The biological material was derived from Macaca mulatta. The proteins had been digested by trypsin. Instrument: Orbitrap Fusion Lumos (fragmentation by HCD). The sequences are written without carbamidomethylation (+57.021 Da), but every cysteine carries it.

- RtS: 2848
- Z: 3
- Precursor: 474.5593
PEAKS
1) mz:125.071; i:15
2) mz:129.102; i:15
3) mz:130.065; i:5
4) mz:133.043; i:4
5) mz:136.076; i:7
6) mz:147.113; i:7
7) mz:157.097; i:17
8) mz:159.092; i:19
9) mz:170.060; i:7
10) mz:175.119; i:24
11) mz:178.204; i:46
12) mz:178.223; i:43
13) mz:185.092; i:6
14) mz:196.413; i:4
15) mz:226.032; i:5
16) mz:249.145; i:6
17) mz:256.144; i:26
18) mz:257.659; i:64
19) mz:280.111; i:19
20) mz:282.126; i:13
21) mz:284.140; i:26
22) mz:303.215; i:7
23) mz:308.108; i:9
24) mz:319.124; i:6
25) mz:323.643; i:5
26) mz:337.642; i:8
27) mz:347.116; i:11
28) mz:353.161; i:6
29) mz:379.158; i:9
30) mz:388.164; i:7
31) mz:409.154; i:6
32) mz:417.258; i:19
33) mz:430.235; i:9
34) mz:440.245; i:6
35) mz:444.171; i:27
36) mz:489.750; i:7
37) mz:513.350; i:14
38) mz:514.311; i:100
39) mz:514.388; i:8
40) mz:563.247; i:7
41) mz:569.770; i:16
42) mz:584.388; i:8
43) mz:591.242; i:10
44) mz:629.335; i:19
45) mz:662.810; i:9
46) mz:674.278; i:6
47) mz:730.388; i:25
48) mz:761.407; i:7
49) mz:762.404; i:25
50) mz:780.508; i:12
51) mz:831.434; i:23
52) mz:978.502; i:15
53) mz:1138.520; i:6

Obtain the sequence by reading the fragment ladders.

Charge 3+ and m/z 474.5593 put the neutral mass of the precursor at 1420.656 Da.

The y ladder begins at 19.018 (water plus a proton) and is read from the C-terminus:
y1 175.119: +156.101 = R
y2 303.215: +128.096 = K
y3 417.258: +114.043 = N
y4 514.311: +97.053 = P
y5 629.335: +115.024 = D
y6 730.388: +101.053 = T
y7 831.434: +101.046 = T
y8 978.502: +147.068 = F
The last y ion falls 443.16 short of MH+, which corresponds to residues left unassigned

b ladder, starting at 1.007 for a proton, read from the N-terminus:
b2 284.140: +283.133 = a mass that would fit P + W
b3 444.171: +160.031 = C(+57.02)
b4 591.242: +147.071 = F

The steps fix (283.133 Da)CFTTDPNKR, where a mass stands for residues that they leave open.

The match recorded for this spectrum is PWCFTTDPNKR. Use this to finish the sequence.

PW accounts for the 283.133 gap (calc. 283.132).
The whole peptide comes to 1420.656 Da, against 1420.656 measured.

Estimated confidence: secure, 99%
Labelled peaks: 175.119 y1 | 303.215 y2 | 417.258 y3 | 514.311 y4 | 257.659 y4^2 | 629.335 y5 | 730.388 y6 | 831.434 y7 | 978.502 y8 | 489.750 y8^2 | 569.770 y9^2 | 662.810 y10^2 | 284.140 b2 | 444.171 b3 | 591.242 b4 | 249.145 y4-NH3^2 | 674.278 b5-H2O | 256.144 a2 | 563.247 a4 | 280.111 int CF-CO | 308.108 int CF | 319.124 int WC-CO | 347.116 int WC | 409.154 int CFT | 133.043 immonium C(cam) | 159.092 immonium W